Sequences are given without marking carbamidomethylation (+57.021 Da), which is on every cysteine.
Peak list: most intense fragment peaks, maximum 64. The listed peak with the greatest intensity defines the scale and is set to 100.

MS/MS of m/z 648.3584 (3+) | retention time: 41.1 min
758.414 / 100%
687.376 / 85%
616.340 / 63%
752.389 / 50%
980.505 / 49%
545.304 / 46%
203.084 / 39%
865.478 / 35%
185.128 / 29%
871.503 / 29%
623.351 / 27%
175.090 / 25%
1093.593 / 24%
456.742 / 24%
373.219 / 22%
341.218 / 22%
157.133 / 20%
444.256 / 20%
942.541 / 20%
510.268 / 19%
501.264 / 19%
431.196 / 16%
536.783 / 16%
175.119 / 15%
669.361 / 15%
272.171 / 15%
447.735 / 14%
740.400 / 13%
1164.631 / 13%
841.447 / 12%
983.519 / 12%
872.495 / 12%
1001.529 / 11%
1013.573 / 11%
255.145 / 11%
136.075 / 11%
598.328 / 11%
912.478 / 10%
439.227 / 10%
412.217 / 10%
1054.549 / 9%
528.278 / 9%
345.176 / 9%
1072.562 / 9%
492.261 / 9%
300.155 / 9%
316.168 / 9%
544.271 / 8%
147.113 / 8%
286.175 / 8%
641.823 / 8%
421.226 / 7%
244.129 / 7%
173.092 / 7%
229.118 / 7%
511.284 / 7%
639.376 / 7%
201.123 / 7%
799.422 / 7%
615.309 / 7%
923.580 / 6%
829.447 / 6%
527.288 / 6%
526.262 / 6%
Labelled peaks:
157.133,a2
173.092,int. AT
175.119,y1
185.128,b2
244.129,int. TAA
255.145,y2-NH3
272.171,y2
286.175,b3
345.176,int. ATTA
373.219,y3
444.256,y4
511.284,b6-H2O
527.288,y5-H2O
528.278,y5-NH3
545.304,y5
669.361,b8-H2O
740.400,b9-H2O
829.447,y19 2+
841.447,b10-H2O
871.503,y9
912.478,b11-H2O
942.541,y10
983.519,b12-H2O
1001.529,b12
1013.573,y11
1054.549,b13-H2O
1072.562,b13
Candidate: IATTAASAATAAAIAAATATPR (prob. 0.99)
Theoretical neutral mass: 1942.0484 Da | Precursor mass error: +2.6 ppm | Backbone bonds with an ion: 10 of 21 | Observed mass: 1942.053 Da | Order not fixed by the main ion series: I1-A2, T4-A11, I14-A17

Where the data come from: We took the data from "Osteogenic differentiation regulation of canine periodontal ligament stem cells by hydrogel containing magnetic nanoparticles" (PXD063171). Sample origin: Canis lupus lupus. The study tests whether an injectable silk fibroin hydrogel containing magnetic nanohydroxyapatite and/or osteogenic growth peptide promotes osteogenic differentiation of canine periodontal ligament stem cells. Proteomics of cells cultured with the different hydrogel formulations was used to identify the signalling pathways involved. Recorded for this sample: material: periodontal ligament stem cells. Cleavage enzyme: trypsin. Tandem mass spectra were obtained on Q Exactive.